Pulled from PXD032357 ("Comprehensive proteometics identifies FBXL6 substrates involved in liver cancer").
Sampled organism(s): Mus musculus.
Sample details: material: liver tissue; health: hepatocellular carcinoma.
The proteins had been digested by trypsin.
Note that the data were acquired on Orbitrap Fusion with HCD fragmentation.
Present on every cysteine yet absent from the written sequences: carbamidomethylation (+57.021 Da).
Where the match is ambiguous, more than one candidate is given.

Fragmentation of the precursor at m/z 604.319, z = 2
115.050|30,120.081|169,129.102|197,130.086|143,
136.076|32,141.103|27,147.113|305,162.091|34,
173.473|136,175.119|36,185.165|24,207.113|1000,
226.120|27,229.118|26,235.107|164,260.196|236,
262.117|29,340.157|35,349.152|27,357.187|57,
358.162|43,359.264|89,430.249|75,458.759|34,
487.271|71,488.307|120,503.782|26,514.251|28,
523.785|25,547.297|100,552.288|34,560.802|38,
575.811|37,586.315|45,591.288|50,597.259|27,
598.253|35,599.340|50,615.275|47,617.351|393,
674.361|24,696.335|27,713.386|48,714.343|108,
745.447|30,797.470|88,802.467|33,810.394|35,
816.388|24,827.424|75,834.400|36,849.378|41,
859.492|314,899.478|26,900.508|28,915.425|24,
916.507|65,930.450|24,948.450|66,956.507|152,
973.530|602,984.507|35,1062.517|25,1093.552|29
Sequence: SFNK(gg)EEVLK - 99%
Mods: a diglycine remnant of ubiquitin on K4
Molecular formula: C53H86N14O18
Intensity explained: 75%
Bond coverage: 8 of 8
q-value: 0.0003
From protein: T-cell-specific guanine nucleotide triphosphate-binding protein 1 (Tgtp1, Q62293)
Organism: Mus musculus
Order not fixed by the main ion series: none
Assignments:
115.050|30 = ?,120.081|169 = imm. F,129.102|197 = y1-H2O+,130.086|143 = y1-NH3+,
136.076|32 = ?,141.103|27 = ?,147.113|305 = y1+,162.091|34 = ?,
173.473|136 = ?,175.119|36 = ?,185.165|24 = ?,207.113|1000 = a2+,
226.120|27 = ?,229.118|26 = internal EV,235.107|164 = b2+,260.196|236 = y2+,
262.117|29 = internal FN,340.157|35 = ?,349.152|27 = b3+,357.187|57 = internal NK(gg),
358.162|43 = internal EEV,359.264|89 = y3+,430.249|75 = y6++,458.759|34 = ?,
487.271|71 = y7++,488.307|120 = y4+,503.782|26 = ?,514.251|28 = ?,
523.785|25 = ?,547.297|100 = ?,552.288|34 = y8-NH3++,560.802|38 = y8++,
575.811|37 = ?,586.315|45 = ?,591.288|50 = b4+,597.259|27 = ?,
598.253|35 = ?,599.340|50 = y5-H2O+,615.275|47 = internal NK(gg)EE,617.351|393 = y5+,
674.361|24 = ?,696.335|27 = ?,713.386|48 = ?,714.343|108 = ?,
745.447|30 = ?,797.470|88 = ?,802.467|33 = ?,810.394|35 = ?,
816.388|24 = ?,827.424|75 = ?,834.400|36 = ?,849.378|41 = b6+,
859.492|314 = y6+,899.478|26 = ?,900.508|28 = ?,915.425|24 = ?,
916.507|65 = ?,930.450|24 = ?,948.450|66 = b7+,956.507|152 = y7-NH3+,
973.530|602 = y7+,984.507|35 = ?,1062.517|25 = ?,1093.552|29 = ?